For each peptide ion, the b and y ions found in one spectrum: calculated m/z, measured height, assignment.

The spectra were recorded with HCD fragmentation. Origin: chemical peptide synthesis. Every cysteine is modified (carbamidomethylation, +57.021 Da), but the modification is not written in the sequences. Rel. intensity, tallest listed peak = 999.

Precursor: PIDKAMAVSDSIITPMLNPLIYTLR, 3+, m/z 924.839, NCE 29
175.119=52 "y1"
211.144=73 "b2"
288.203=35 "y2"
326.171=33 "b3"
389.251=36 "y3"
438.271=70 "y7²⁺"
454.266=66 "b4"
495.293=22 "y8²⁺"
514.758=76 "b10²⁺"
525.303=42 "b5"
552.314=161 "y4"
558.274=293 "b11²⁺"
614.816=71 "b12²⁺"
656.344=114 "b6"
665.398=37 "y5"
665.881=464 "y11²⁺"
671.358=69 "b13²⁺"
716.405=170 "y12²⁺"
721.882=167 "b14²⁺"
727.381=115 "b7"
770.408=69 "b15²⁺"
826.449=183 "b8"
875.535=478 "y7"
913.481=63 "b9"
949.492=33 "b18²⁺"
989.578=318 "y8"
1028.508=56 "b10"
1102.662=157 "y9"
1115.540=186 "b11"
1228.624=145 "b12"
1233.702=79 "y10"
1330.755=999 "y11"
1341.708=100 "b13"
1431.803=379 "y12"
1442.756=116 "b14"
1544.887=104 "y13"

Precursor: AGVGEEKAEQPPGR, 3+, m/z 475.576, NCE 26
129.066=30 "b2"
175.119=7 "y1"
213.627=71 "y4²⁺"
228.134=43 "b3"
232.140=8 "y2"
285.156=12 "b4"
329.193=56 "y3"
414.198=8 "b5"
426.246=338 "y4"
436.211=27 "b9²⁺"
441.743=37 "y8²⁺"
500.241=14 "b10²⁺"
506.265=86 "y9²⁺"
543.241=6 "b6"
554.305=55 "y5"
570.786=60 "y10²⁺"
597.293=2 "b12²⁺"
599.297=999 "y11²⁺"
648.831=109 "y12²⁺"
671.336=6 "b7"
677.341=181 "y13²⁺"
683.347=44 "y6"
742.373=11 "b8"
754.384=75 "y7"
871.416=46 "b9"
882.479=11 "y8"
999.474=21 "b10"
1011.522=5 "y9"

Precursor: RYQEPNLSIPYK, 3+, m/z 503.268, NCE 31
147.113=107 "y1"
204.118=18 "y3²⁺"
224.619=36 "b3²⁺"
260.660=6 "y4²⁺"
289.140=24 "b4²⁺"
310.176=120 "y2"
320.172=139 "b2"
337.666=9 "b5²⁺"
360.718=7 "y6²⁺"
394.688=14 "b6²⁺"
407.229=999 "y3"
448.230=354 "b3"
451.230=46 "b7²⁺"
466.266=89 "y8²⁺"
494.746=11 "b8²⁺"
520.313=167 "y4"
551.288=6 "b9²⁺"
577.273=680 "b4"
607.345=313 "y5"
674.326=21 "b5"
720.429=153 "y6"
788.369=368 "b6"
834.472=70 "y7"
901.453=12 "b7"
931.525=39 "y8"
988.485=18 "b8"
1101.569=3 "b9"

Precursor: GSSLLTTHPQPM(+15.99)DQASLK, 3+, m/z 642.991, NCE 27
145.061=91 "b2"
147.113=60 "y1"
232.093=53 "b3"
260.197=20 "y2"
345.177=78 "b4"
347.229=11 "y3"
418.266=13 "y4"
453.223=103 "y8²⁺"
458.261=42 "b5"
546.325=43 "y5"
559.309=13 "b6"
560.293=24 "b11²⁺"
565.779=144 "y10²⁺"
633.811=43 "b12²⁺"
634.309=139 "y11²⁺"
660.356=22 "b7"
661.352=23 "y6"
684.832=131 "y12²⁺"
735.356=699 "y13²⁺"
791.898=999 "y14²⁺"
797.415=18 "b8"
848.440=196 "y15²⁺"
891.956=189 "y16²⁺"
905.440=106 "y8"
1130.551=129 "y10"
1782.906=14 "y16"

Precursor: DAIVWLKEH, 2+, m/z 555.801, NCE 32
156.077=361 "y1"
187.071=414 "b2"
285.119=185 "y2"
300.155=999 "b3"
356.692=136 "y5²⁺"
399.224=288 "b4"
406.227=265 "y6²⁺"
413.214=419 "y3"
462.769=155 "y7²⁺"
498.287=45 "y8²⁺"
526.298=439 "y4"
585.303=67 "b5"
698.387=17 "b6"
712.378=890 "y5"
811.446=620 "y6"
924.530=64 "y7"
955.525=34 "b8"

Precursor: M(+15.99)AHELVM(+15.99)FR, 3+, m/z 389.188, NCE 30
175.119=302 "y1"
235.115=41 "y3²⁺"
284.649=56 "y4²⁺"
299.636=14 "b5²⁺"
322.187=487 "y2"
356.139=82 "b3"
469.223=999 "y3"
474.242=52 "y7²⁺"
485.181=264 "b4"
509.761=27 "y8²⁺"
568.291=256 "y4"
598.265=261 "b5"
681.375=51 "y5"
697.334=46 "b6"
810.418=50 "y6"

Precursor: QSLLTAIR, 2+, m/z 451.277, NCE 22
175.119=27 "y1"
216.098=33 "b2"
230.648=1 "y4²⁺"
287.190=18 "y5²⁺"
288.203=25 "y2"
329.182=22 "b3"
343.732=9 "y6²⁺"
359.240=101 "y3"
442.266=999 "b4"
460.288=272 "y4"
543.314=1 "b5"
573.372=112 "y5"
614.351=2 "b6"
686.456=73 "y6"
727.435=1 "b7"
773.488=25 "y7"

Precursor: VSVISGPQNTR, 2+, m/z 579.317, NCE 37
175.119=53 "y1"
187.108=185 "b2"
286.176=97 "b3"
308.164=48 "y5²⁺"
336.675=24 "y6²⁺"
380.191=24 "y7²⁺"
390.210=27 "y3"
399.260=9 "b4"
436.733=8 "y8²⁺"
486.292=3 "b5"
518.268=15 "y4"
615.321=171 "y5"
672.342=386 "y6"
759.374=999 "y7"
872.458=394 "y8"
971.527=83 "y9"
1058.559=72 "y10"

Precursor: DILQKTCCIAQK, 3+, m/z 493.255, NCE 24
147.113=45 "y1"
229.118=163 "b2"
275.171=7 "y2"
342.202=10 "b3"
346.208=20 "y3"
459.293=7 "y4"
504.752=136 "y8²⁺"
568.781=167 "y9²⁺"
619.323=31 "y5"
625.323=999 "y10²⁺"
779.354=40 "y6"
880.402=68 "y7"
1008.497=62 "y8"

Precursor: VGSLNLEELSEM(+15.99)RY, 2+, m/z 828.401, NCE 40
157.097=752 "b2"
182.081=50 "y1"
244.129=999 "b3"
338.182=268 "y2"
357.213=37 "b4"
471.256=98 "b5"
485.218=184 "y3"
584.340=58 "b6"
614.260=81 "y4"
701.292=255 "y5"
814.376=177 "y6"
943.419=175 "y7"
1185.546=84 "y9"
1299.589=66 "y10"
1556.726=9 "y13"

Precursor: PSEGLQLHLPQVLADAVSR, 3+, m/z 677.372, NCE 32
175.119=55 "y1"
185.092=195 "b2"
262.151=28 "y2"
314.135=58 "b3"
371.156=48 "b4"
431.725=585 "b8²⁺"
484.240=65 "b5"
488.267=192 "b9²⁺"
528.296=506 "y10²⁺"
536.793=45 "b10²⁺"
547.283=151 "y5"
584.838=40 "y11²⁺"
600.822=173 "b11²⁺"
612.299=67 "b6"
618.321=411 "y6"
650.356=139 "b12²⁺"
653.367=77 "y12²⁺"
725.383=177 "b7"
731.405=392 "y7"
830.473=306 "y8"
830.481=306 "y15²⁺"
858.991=126 "y16²⁺"
862.442=194 "b8"
923.513=189 "y17²⁺"
958.532=124 "y9"
967.029=341 "y18²⁺"
975.526=256 "b9"
1055.584=999 "y10"
1168.668=118 "y11"
1305.727=74 "y12"

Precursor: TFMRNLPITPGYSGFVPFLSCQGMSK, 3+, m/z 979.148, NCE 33
147.113=71 "y1"
234.145=98 "y2"
249.123=49 "b2"
422.207=143 "y4"
430.726=114 "b7²⁺"
536.265=69 "b4"
537.792=43 "b9²⁺"
550.265=66 "y5"
577.770=120 "y10²⁺"
627.305=49 "y11²⁺"
650.308=88 "b5"
710.296=174 "y6"
763.392=301 "b6"
797.328=361 "y7"
910.412=236 "y8"
931.434=43 "y17²⁺"
973.529=193 "b8"
1074.576=551 "b9"
1154.533=999 "y10"
1228.651=89 "b11"
1253.602=65 "y11"
1391.714=63 "b12"
1457.692=48 "y13"
1535.767=79 "b14"

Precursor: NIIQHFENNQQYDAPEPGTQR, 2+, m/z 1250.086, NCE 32
175.119=130 "y1"
228.134=420 "b2"
303.178=52 "y2"
341.218=201 "b3"
404.225=31 "y3"
461.247=32 "y4"
469.277=68 "b4"
558.299=940 "y5"
606.336=252 "b5"
687.342=47 "y6"
753.404=178 "b6"
784.395=535 "y7"
855.432=999 "y8"
882.447=127 "b7"
947.422=12 "y16²⁺"
970.459=195 "y9"
996.490=64 "b8"
1015.951=200 "y17²⁺"
1079.980=32 "y18²⁺"
1110.533=70 "b9"
1133.522=192 "y10"
1136.522=75 "y19²⁺"
1238.591=79 "b10"
1261.581=97 "y11"
1366.650=60 "b11"
1389.639=72 "y12"
1503.682=88 "y13"
1529.713=33 "b12"
1617.725=126 "y14"
1644.740=126 "b13"
1715.777=57 "b14"
1746.768=135 "y15"
1893.836=125 "y16"
1941.873=36 "b16"

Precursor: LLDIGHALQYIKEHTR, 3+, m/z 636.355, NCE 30
175.119=69 "y1"
207.116=15 "y3²⁺"
227.175=219 "b2"
276.167=21 "y2"
335.685=47 "y5²⁺"
342.202=323 "b3"
413.226=88 "y3"
473.759=20 "y7²⁺"
481.277=10 "b9²⁺"
537.788=13 "y8²⁺"
542.268=141 "y4"
594.330=56 "y9²⁺"
629.849=147 "y10²⁺"
670.363=205 "y5"
698.378=232 "y11²⁺"
720.404=13 "b7"
726.889=605 "y12²⁺"
783.431=377 "y13²⁺"
783.447=377 "y6"
816.449=15 "b14²⁺"
840.944=999 "y14²⁺"
897.487=168 "y15²⁺"
946.510=151 "y7"
961.547=49 "b9"
1074.569=76 "y8"
1124.610=38 "b10"
1187.653=74 "y9"
1258.690=47 "y10"